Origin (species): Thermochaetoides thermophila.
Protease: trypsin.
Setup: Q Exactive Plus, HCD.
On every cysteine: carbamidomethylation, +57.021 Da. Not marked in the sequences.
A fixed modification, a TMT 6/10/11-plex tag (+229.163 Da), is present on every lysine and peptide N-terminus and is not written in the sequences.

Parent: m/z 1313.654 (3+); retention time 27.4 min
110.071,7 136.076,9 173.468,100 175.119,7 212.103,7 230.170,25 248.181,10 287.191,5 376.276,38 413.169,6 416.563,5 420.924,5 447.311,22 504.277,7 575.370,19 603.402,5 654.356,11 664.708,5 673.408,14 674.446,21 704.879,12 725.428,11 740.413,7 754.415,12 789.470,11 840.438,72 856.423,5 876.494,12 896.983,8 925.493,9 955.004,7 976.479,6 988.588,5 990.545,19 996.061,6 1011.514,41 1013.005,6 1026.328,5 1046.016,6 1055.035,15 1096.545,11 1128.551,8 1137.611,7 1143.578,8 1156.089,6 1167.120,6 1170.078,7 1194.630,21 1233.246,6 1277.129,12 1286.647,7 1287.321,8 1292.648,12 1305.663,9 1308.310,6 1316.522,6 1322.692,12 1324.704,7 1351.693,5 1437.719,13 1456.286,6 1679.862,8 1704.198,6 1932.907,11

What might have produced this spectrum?
GGPQRPGQTGAATVGDIGGDSM[+15.9949]FVDQGFNSDVQAK, probability 99%

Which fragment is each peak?
- cleaved tag, 230.170
- b1, 287.191
- y1, 376.276
- y2, 447.311
- b8++, 504.277
- y3, 575.370
- b12++, 654.356
- y4, 674.446
- b13++, 704.879
- b5, 725.428
- b14++, 754.415
- y5, 789.470
- b16++, 840.438
- y6, 876.494
- b17++, 896.983
- b18++, 925.493
- y7, 990.545
- b20++, 1011.514
- b21-H2O++, 1046.016
- b21++, 1055.035
- b22++, 1128.551
- y8, 1137.611
- y9, 1194.630
- y10-NH3, 1305.663
- y10, 1322.692
- y11, 1437.719
- b16, 1679.862

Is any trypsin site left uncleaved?
There are none.

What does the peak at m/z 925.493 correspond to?
m/z: 925.493 | Ion: b18++ | Description: the first 18 residues (GGPQRPGQTGAATVGDIG), charge 2+

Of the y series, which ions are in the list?
y1, y2, y3, y4, y5, y6, y7, y8, y9, y10 and y11.

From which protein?
Uncharacterized protein (CTHT_0033440, G0S5S4, Chaetomium thermophilum), residues 170 to 204.